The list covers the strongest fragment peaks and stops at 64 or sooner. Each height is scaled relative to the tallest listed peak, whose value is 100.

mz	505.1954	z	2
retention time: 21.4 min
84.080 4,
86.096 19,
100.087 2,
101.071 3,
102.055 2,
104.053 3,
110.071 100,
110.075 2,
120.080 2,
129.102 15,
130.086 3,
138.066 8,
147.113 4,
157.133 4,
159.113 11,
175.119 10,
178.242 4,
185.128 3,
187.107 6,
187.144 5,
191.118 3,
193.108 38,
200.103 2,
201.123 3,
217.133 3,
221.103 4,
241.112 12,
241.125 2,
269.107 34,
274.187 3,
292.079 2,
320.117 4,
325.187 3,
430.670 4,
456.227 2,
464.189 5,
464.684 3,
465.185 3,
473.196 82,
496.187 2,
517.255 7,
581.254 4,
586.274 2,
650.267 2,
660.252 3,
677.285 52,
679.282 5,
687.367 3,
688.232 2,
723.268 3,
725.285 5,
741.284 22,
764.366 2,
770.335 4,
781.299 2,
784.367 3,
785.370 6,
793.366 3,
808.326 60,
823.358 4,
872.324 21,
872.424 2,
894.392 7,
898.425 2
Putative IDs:
#1 HMC[Carbamidomethyl]MQM[Oxidation]R, probability 0.85
#2 HMC[Carbamidomethyl]M[Oxidation]QMR, probability 0.15
The peaks do not settle the modification site.
Molecular formula: C37H64N14O11S4
Calculated monoisotopic mass: 1008.3762 Da
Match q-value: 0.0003
Source protein: GTP cyclohydrolase 1 (folE, A0A0T7ANB3)
Location: 153-159
Taxon: Prevotella intermedia
Order not fixed by the main ion series: M4-Q5
Identified fragments (best match): 175.119 is y1; 581.254 is y4; 741.284 is y5; 872.324 is y6; 269.107 is b2; 688.232 is b5; 517.255 is y4-CH4SO; 677.285 is y5-CH4SO; 808.326 is y6-CH4SO; 241.112 is a2; 473.196 is p-CH4SO^2; 496.187 is p-H2O^2; 101.071 is immonium Q; 104.053 is immonium M; 110.071 is immonium H

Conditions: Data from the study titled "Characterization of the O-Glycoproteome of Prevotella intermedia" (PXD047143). The material is from Prevotella intermedia ATCC 25611 = DSM 20706. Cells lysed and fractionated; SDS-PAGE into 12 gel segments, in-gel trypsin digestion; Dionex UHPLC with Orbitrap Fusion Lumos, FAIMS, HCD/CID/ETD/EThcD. Sample details: strain: ATCC 25611. Enzyme used for proteolysis: trypsin. Fragmentation by HCD; spectra measured on Orbitrap Fusion Lumos.